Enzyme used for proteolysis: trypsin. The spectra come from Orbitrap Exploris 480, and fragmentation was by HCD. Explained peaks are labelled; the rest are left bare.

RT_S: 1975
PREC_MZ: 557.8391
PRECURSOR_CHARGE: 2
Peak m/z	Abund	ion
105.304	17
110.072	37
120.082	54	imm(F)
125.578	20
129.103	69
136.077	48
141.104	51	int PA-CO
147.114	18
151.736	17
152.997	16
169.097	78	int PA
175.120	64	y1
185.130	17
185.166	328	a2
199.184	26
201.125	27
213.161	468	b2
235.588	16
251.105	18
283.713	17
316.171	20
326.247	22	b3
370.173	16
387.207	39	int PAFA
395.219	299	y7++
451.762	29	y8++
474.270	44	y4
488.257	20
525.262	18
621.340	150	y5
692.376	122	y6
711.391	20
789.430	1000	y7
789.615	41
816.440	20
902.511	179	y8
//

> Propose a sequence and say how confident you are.
VIIPAFAVER
P(correct): 0.99

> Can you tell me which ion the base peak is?
m/z 789.430, ion y7, the last 7 residues (PAFAVER), charge 1+.